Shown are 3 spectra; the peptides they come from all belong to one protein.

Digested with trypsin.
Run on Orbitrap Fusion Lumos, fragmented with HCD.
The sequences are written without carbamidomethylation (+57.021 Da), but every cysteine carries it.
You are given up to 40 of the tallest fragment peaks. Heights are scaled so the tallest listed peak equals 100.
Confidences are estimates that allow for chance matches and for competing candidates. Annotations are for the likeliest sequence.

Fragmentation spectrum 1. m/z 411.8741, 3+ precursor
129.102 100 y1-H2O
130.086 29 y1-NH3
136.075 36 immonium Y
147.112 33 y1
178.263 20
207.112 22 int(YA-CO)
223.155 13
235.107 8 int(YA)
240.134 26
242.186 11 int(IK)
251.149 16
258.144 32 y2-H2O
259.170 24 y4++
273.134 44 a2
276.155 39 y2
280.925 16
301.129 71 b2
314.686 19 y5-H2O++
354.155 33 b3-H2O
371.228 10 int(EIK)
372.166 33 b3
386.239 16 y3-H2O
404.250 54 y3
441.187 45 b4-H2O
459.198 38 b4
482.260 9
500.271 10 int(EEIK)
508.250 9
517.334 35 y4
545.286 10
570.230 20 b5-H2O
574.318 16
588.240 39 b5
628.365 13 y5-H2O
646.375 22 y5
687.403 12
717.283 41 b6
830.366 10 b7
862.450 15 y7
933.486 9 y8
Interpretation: HYASEEIKEK (0.99)

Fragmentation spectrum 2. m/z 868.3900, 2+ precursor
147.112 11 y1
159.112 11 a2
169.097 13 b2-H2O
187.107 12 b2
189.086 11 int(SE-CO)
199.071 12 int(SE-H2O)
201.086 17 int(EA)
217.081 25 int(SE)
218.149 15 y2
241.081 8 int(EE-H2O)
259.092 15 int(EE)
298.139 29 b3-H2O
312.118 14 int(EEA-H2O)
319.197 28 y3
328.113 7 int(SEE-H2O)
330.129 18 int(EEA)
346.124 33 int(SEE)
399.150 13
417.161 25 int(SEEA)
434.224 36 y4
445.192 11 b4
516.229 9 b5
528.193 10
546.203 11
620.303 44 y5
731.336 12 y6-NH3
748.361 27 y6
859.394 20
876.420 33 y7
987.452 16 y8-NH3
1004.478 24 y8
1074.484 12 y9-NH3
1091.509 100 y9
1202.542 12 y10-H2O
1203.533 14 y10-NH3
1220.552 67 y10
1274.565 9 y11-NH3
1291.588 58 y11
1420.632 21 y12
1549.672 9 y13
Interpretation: VSEEAESQQQWDTAK (0.99)

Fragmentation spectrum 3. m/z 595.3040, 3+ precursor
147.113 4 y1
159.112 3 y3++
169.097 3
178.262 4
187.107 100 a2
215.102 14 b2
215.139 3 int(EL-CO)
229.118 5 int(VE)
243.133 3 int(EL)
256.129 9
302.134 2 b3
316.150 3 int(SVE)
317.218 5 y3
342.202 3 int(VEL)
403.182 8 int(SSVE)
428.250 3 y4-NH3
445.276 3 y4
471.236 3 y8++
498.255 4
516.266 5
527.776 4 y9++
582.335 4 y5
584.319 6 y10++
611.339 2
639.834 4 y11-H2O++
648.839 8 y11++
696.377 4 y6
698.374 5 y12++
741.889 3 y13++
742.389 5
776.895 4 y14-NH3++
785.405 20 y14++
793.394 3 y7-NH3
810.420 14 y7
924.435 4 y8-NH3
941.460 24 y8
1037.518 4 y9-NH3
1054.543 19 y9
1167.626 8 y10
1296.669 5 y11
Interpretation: DVSSVELLMNNHQGIK (0.99)

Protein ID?
Spectrin beta chain (SPTBN1, A0A2I3M122, Papio anubis).